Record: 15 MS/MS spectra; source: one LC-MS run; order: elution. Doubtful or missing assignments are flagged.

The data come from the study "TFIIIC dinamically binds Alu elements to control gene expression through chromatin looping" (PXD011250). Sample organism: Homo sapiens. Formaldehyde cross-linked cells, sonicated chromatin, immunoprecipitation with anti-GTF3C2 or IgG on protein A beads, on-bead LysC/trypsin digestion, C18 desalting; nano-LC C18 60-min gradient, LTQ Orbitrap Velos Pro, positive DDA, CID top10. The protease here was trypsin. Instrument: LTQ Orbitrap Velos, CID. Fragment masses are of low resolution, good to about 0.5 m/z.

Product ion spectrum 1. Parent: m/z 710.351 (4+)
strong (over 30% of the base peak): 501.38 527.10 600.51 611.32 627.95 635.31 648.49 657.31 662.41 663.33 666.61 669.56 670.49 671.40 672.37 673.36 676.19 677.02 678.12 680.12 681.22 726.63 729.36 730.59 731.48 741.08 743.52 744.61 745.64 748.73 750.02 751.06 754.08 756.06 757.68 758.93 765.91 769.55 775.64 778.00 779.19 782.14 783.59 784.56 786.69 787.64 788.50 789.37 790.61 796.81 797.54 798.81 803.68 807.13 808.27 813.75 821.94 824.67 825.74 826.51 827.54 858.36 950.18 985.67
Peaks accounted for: 669.56 (y_6) | 726.63 (y_7 +G) | 797.54 (y_8 +A) | 769.55 (b_6) | 750.02 (b_13^2) | 670.49 (y_6+i)
Call: QRQ[Deamidated]EEPPPGPQRPDQSAAAAGPGDPKR
Conf.: doubtful, 25%
Other possibilities: QRQEEPPPGPQRPDQ[Deamidated]SAAAAGPGDPKR - doubtful, 20%; QRQEEPPPGPQ[Deamidated]RPDQSAAAAGPGDPKR - doubtful, 20%; Q[Deamidated]RQEEPPPGPQRPDQSAAAAGPGDPKR - doubtful, 10%
Localization is not certain.
Precursor neutral mass: 2837.375 Da

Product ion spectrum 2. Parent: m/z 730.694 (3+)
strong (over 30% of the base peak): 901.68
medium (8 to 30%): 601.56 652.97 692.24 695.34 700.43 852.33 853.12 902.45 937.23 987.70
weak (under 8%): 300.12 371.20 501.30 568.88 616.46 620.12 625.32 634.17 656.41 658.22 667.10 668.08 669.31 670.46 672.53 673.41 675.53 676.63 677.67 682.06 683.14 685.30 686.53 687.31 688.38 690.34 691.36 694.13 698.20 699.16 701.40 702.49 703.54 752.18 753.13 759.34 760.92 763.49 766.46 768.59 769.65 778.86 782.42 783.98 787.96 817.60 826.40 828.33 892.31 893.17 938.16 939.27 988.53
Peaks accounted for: 853.12 (y_16^2) | 901.68 (y_17^2 +P) | 601.56 (y_17^3) | 937.23 (y_18^2 +A) | 987.70 (y_19^2 +T)
Call: SETAPAETATPAPVEKS[Phospho]PAKK
Conf.: leaning, 75%
Other possibilities: SETAPAETAT[Phospho]PAPVEKSPAKK - doubtful, 10%
Localization is not certain.
Precursor neutral mass: 2189.060 Da

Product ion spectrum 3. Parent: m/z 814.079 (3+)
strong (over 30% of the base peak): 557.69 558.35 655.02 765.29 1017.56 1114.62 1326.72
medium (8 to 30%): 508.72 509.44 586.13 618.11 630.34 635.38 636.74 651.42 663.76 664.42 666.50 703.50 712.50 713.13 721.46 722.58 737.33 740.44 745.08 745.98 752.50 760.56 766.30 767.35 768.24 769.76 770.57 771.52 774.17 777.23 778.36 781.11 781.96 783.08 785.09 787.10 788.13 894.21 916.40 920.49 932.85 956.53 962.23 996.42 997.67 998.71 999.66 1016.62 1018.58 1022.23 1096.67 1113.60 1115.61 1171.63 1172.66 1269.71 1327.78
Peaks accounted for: 651.42 (y_6) | 920.49 (y_9 +PGN[Deamidated]) | 1017.56 (y_10 +P) | 509.44 (y_10^2) | 557.69 (y_11^2 +P) | 1171.63 (y_12 +G) | 636.74 (y_13^2 +T) | 1022.23 (y_22^2) | 1269.71 (b_14) | 635.38 (b_14^2) | 1326.72 (b_15 +G) | 712.50 (b_16^2 +P) | 655.02 (b_15-H2O^2) | 1114.62 (y_11 or y_24^2) | 1018.58 (y_10+i) | 1172.66 (y_12+i) | 1327.78 (b_15+i)
Call: VLGQSSSKPAAAATGPPPGN[Deamidated]TSSTQK
Conf.: leaning, 80%
Other possibilities: -
Precursor neutral mass: 2439.215 Da

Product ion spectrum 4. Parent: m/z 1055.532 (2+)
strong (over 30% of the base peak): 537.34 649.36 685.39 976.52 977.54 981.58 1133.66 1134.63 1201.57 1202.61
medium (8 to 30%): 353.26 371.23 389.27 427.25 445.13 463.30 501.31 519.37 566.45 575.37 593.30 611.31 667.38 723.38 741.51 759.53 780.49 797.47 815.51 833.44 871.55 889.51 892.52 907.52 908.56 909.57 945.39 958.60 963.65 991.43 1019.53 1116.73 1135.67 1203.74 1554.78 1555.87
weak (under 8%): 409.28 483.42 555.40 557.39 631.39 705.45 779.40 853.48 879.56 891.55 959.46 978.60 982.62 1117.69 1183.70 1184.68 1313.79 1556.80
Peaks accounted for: 879.56 (y_7) | 976.52 (y_8 +P) | 1201.57 (y_11 +PGA) | 991.43 (y_18^2) | 427.25 (b_4) | 555.40 (b_5 +Q) | 780.49 (b_7 +PQ) | 958.60 (y_8-H2O) | 1183.70 (y_11-H2O) | 1313.79 (y_12-NH3) | 409.28 (b_4-H2O) | 537.34 (b_5-H2O) | 891.55 (b_8-H2O) | 892.52 (b_8-NH3) | 1116.73 (b_11-H2O) | 977.54 (y_8+i) | 1202.61 (y_11+i)
Call: KIGQQPQQ[Deamidated]PGAPPQQDYTK
Conf.: fairly confident, 85%
Other possibilities: -
Bond coverage: 7 of 18; Organism: Homo sapiens; Precursor neutral mass: 2109.049 Da

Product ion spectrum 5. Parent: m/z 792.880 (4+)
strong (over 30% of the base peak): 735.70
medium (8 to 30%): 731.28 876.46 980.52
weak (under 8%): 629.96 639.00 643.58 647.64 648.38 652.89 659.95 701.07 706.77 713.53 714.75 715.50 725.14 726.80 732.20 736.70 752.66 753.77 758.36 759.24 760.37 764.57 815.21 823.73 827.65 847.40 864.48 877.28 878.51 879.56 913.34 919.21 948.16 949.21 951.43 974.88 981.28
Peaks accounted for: 980.52 (y_28^3)
Call: DDPSQSANVLGEAQKLN[Deamidated]DSQAPKADAQQNK
Conf.: doubtful, 20%
Other possibilities: DDPSQSANVLGEAQKLNDSQAPKADAQQN[Deamidated]K - doubtful, 20%; DDPSQSANVLGEAQKLNDSQ[Deamidated]APKADAQQNK - doubtful, 5%; DDPSQSANVLGEAQKLNDSQAPKADAQQ[Deamidated]NK - doubtful, 5%
Localization is not certain.
Precursor neutral mass: 3167.491 Da

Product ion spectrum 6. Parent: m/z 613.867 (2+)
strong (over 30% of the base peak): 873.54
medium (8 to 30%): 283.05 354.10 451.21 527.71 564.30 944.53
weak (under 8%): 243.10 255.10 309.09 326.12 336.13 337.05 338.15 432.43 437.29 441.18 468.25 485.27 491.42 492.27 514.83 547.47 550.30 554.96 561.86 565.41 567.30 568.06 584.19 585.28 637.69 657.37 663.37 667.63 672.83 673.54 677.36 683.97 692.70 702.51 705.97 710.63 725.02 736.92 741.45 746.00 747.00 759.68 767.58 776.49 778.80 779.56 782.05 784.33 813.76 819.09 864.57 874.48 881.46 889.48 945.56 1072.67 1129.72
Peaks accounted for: 451.21 (y_3 +YIR) | 564.30 (y_4 +L) | 677.36 (y_5 +I) | 1129.72 (y_9) | 550.30 (b_5) | 663.37 (b_6 +I) | 776.49 (b_7 +L) | 565.41 (y_4+i)
Call: PNPLQILYIR
Conf.: leaning, 75%
Other possibilities: -
Precursor neutral mass: 1225.719 Da

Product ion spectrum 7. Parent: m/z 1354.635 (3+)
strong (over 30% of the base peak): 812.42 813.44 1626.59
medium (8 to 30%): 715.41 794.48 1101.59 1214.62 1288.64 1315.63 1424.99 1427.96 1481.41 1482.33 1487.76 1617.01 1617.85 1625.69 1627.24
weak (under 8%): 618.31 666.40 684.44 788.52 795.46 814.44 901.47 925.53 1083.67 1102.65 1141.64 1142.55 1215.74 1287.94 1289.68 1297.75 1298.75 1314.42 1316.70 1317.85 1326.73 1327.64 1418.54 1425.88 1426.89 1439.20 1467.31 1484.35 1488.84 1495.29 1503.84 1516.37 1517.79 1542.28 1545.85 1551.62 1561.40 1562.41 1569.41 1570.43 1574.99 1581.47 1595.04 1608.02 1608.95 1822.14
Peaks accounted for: 618.31 (y_6) | 715.41 (y_7 +P) | 812.42 (y_8 +P) | 925.53 (y_9 +I) | 1141.64 (y_11 +TD) | 1288.64 (y_12 +F) | 1503.84 (y_14 +TN) | 1424.99 (y_27^2) | 1481.41 (y_28^2 +L) | 1581.47 (y_30^2 +TV) | 788.52 (b_8) | 901.47 (b_9 +I) | 1101.59 (b_11 +TV) | 1214.62 (b_12 +L) | 1315.63 (b_13 +T) | 1487.76 (b_15 +GN[Deamidated]) | 1569.41 (b_30^2) | 1625.69 (b_31^2 +I) | 794.48 (y_8-H2O) | 1083.67 (b_11-H2O) | 1297.75 (b_13-H2O) | 1617.01 (b_31-H2O^2 or y_15) | 813.44 (y_8+i) | 1102.65 (b_11+i) | 1142.55 (y_11+i) | 1215.74 (b_12+i) | 1289.68 (y_12+i) | 1316.70 (b_13+i) | 1488.84 (b_15+i)
Call: AASKDDSIITVLTGN[Deamidated]GDYYSSGNDLTNFTDIPPGGVEEK
Conf.: leaning, 75%
Other possibilities: -
Precursor neutral mass: 4060.883 Da

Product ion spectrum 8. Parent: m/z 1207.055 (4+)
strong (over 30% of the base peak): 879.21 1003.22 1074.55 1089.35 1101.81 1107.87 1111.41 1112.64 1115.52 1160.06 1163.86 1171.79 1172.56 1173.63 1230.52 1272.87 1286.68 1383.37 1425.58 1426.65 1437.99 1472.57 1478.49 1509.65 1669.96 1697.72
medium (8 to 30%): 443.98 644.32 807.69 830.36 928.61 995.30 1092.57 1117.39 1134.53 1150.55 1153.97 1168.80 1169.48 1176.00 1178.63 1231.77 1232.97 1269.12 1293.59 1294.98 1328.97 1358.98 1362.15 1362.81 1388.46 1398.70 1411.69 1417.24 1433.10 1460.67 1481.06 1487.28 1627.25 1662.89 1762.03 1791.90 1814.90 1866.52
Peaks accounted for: none
Call: no reliable match
Precursor neutral mass: 4824.191 Da

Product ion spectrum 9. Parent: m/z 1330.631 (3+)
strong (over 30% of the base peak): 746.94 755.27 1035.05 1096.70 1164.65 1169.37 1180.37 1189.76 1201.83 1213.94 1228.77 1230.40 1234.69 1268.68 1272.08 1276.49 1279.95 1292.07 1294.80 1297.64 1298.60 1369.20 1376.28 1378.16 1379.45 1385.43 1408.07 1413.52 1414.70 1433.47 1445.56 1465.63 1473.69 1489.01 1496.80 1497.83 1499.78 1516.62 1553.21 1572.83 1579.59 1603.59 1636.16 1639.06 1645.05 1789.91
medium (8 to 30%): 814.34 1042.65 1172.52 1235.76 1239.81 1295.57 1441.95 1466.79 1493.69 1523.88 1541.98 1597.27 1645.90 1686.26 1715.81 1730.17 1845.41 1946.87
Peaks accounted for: none
Call: no confident match
Precursor neutral mass: 3988.871 Da

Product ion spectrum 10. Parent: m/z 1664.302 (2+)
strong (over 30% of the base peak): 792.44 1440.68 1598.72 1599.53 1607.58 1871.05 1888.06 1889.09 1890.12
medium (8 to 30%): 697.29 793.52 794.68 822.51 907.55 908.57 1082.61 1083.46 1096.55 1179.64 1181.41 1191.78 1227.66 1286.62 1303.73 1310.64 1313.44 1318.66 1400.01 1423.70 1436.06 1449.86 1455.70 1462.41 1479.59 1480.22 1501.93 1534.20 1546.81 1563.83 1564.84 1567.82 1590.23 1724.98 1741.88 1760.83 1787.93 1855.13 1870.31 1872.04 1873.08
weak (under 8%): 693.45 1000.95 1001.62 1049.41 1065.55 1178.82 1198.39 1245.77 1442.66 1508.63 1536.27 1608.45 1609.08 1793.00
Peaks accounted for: 792.44 (y_7) | 907.55 (y_8 +N[Deamidated]) | 1191.78 (y_10 +QR) | 1449.86 (y_12 +EE) | 1563.83 (y_13 +N) | 1888.06 (y_16 +PNL) | 1400.01 (y_23^2) | 1082.61 (b_9) | 1440.68 (b_12 +LNM) | 1303.73 (y_11-NH3) | 1546.81 (y_13-NH3) | 822.51 (b_7-H2O) | 1065.55 (b_9-NH3) | 1423.70 (b_12-NH3) | 793.52 (y_7+i) | 1083.46 (b_9+i) | 1889.09 (y_16+i)
Call: DQQSAFYEILNMPNLNEEQRN[Deamidated]GFIQSLK
Conf.: leaning, 70%
Other possibilities: -
Precursor neutral mass: 3326.589 Da

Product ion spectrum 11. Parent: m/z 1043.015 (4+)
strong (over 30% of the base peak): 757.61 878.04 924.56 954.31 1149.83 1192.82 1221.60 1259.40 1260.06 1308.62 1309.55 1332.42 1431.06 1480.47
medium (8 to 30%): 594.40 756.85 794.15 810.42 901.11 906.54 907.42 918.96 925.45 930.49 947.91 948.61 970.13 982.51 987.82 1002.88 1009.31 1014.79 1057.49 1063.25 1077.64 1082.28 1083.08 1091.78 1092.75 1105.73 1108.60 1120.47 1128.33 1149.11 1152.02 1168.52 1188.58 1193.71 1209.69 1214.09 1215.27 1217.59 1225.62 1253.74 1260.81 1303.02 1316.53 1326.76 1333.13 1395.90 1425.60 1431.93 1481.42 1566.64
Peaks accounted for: 594.40 (y_5) | 810.42 (y_7 +SE) | 924.56 (y_8 +N) | 1108.60 (y_10 +AL) | 1209.69 (y_11 +T) | 1308.62 (y_12 +V) | 756.85 (b_14^2) | 970.13 (b_18^2) | 1260.06 (b_23^2) | 1316.53 (b_24^2 +L) | 1395.90 (b_26^2 +SA) | 1431.06 (b_27^2 +A) | 1480.47 (b_28^2 +V) | 987.82 (b_28^3) | 1566.64 (b_30^2 +TA) | 1149.83 (b_33^3 +LNS) | 1192.82 (b_34^3 +E) | 1332.42 (b_38^3) | 907.42 (y_8-NH3 or b_25^3) | 925.45 (y_8+i) | 1309.55 (y_12+i)
Call: AALPSHVVTM[Oxidation]LDNFPTN[Deamidated]LHPMSQLSAAVTALNSESNFAR
Conf.: doubtful, 35%
Other possibilities: AALPSHVVTM[Oxidation]LDN[Deamidated]FPTNLHPMSQLSAAVTALNSESNFAR - doubtful, 20%; AALPSHVVTM[Oxidation]LDNFPTNLHPMSQ[Deamidated]LSAAVTALNSESNFAR - doubtful, 10%; AALPSHVVTMLDN[Deamidated]FPTNLHPM[Oxidation]SQLSAAVTALNSESNFAR - doubtful, 10%
Localization is not certain.
Precursor neutral mass: 4168.031 Da

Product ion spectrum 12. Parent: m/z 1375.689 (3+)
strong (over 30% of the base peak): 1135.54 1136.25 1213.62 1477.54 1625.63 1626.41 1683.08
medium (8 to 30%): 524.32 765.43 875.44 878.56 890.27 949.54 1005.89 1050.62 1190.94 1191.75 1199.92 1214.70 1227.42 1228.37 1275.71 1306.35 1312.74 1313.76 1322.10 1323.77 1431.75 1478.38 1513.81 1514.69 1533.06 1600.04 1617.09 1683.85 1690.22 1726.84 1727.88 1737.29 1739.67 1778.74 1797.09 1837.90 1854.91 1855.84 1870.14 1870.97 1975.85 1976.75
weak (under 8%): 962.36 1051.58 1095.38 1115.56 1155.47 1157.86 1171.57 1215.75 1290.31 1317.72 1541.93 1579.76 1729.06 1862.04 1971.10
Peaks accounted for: 524.32 (y_4) | 765.43 (y_6 +LQ) | 878.56 (y_7 +L) | 949.54 (y_8 +A) | 1050.62 (y_9 +T) | 1213.62 (y_10 +Y) | 1312.74 (y_11 +V) | 890.27 (y_16^2) | 962.36 (y_18^2 +GS) | 1005.89 (y_19^2 +S) | 1135.54 (y_21^2 +PY) | 1199.92 (y_22^2 +Q) | 1477.54 (y_27^2) | 1541.93 (y_28^2 +Q) | 1625.63 (y_30^2 +PA) | 1683.08 (y_31^2 +D) | 1870.97 (y_34^2 +FDL) | 1971.10 (y_36^2 +EA) | 875.44 (b_8) | 1171.57 (b_11 +PAQ) | 1513.81 (b_14 +WGV) | 1855.84 (b_17 +N[Deamidated]VQ) | 1737.29 (b_33^2) | 1975.85 (b_37^2) | 1533.06 (y_28-H2O^2) | 1617.09 (y_30-H2O^2) | 1862.04 (y_34-H2O^2) | 1837.90 (b_17-H2O) | 1306.35 (b_25-H2O^2) | 1579.76 (b_30-H2O^2) | 1051.58 (y_9+i) | 1214.70 (y_10+i) | 1313.76 (y_11+i) | 1514.69 (b_14+i)
Call: ALEAFDLDPAQWGVN[Deamidated]VQPYSGSPANLAVYTALLQPHDR
Conf.: doubtful, 25%
Other possibilities: ALEAFDLDPAQWGVNVQPYSGSPANLAVYTALLQPHDR picked at isotope +1 - doubtful, 20%; ALEAFDLDPAQWGVNVQPYSGSPAN[Deamidated]LAVYTALLQPHDR - doubtful, 15%; ALEAFDLDPAQWGVNVQ[Deamidated]PYSGSPANLAVYTALLQPHDR - doubtful, 15%
Precursor neutral mass: 4124.045 Da

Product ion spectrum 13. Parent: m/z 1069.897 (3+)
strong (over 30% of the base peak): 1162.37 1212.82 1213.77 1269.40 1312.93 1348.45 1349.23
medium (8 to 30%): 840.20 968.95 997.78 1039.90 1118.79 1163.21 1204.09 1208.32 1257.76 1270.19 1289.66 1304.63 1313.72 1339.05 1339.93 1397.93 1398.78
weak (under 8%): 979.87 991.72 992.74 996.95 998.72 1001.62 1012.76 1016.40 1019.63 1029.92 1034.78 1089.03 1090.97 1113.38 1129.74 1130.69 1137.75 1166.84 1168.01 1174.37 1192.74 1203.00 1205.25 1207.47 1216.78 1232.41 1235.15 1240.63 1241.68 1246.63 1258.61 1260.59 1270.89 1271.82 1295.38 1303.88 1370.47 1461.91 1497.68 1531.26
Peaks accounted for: none
Call: no reliable match
Precursor neutral mass: 3206.669 Da

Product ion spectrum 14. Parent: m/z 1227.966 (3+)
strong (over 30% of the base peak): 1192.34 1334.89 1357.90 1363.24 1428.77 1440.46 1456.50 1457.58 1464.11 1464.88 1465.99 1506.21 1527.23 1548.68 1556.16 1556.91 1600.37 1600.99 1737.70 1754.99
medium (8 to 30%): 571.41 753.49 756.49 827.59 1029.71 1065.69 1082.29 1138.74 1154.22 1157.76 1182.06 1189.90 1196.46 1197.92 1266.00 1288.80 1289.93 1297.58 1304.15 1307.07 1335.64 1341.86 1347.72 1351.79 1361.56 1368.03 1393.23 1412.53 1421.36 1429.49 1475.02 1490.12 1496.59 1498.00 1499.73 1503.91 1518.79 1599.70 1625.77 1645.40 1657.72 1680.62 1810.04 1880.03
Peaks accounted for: 571.41 (y_5) | 756.49 (y_7 +GQ) | 827.59 (y_8 +A) | 1288.80 (y_13) | 753.49 (b_8) | 1440.46 (b_15) | 1737.70 (b_18 +LAL) | 1880.03 (b_20 +AA) | 1197.92 (b_26^2) | 1464.11 (b_32^2) | 1556.16 (b_34^2 +GQ) | 1599.70 (b_35^2 +S) | 1297.58 (a_14) | 1029.71 (y_22^2 or y_10)
Call: AQAALQAVNSVQSGN[Deamidated]LALAASAAAVDAGMAMAGQSPVLR
Conf.: doubtful, 15%
Other possibilities: AQAALQAVN[Deamidated]SVQSGNLALAASAAAVDAGMAMAGQSPVLR - doubtful, 15%
Localization is not certain.
Precursor neutral mass: 3680.876 Da

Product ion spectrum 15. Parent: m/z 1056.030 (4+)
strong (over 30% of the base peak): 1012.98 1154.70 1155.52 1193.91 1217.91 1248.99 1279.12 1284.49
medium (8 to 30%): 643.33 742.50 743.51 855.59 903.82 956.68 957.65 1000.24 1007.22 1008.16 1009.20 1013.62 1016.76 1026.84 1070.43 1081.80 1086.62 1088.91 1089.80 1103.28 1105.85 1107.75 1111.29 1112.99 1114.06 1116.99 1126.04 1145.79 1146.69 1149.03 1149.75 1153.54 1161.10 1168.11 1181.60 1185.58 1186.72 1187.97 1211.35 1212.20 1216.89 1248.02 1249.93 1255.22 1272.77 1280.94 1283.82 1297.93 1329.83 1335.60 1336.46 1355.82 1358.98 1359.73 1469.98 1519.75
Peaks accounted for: 643.33 (y_7) | 742.50 (y_8 +V) | 855.59 (y_9 +L) | 956.68 (y_10 +T) | 1185.58 (y_12 +QT) | 1284.49 (y_13 +V) | 1217.91 (y_23^2) | 1008.16 (b_18^2) | 1012.98 (b_27^3) | 1193.91 (b_32^3) | 743.51 (y_8+i) | 957.65 (y_10+i) | 1186.72 (y_12+i)
Call: AIQAYGMKPHDIFEANDLFEN[Deamidated]GNMTQVQTTLVALAGLAK
Conf.: tentative, 50%
Other possibilities: AIQAYGMKPHDIFEAN[Deamidated]DLFENGNMTQVQTTLVALAGLAK - doubtful, 15%; AIQAYGMKPHDIFEANDLFENGN[Deamidated]MTQVQTTLVALAGLAK - doubtful, 10%; AIQAYGMKPHDIFEANDLFENGNMTQVQ[Deamidated]TTLVALAGLAK - doubtful, 5%
Localization is not certain.
Organism: Homo sapiens; Precursor neutral mass: 4220.091 Da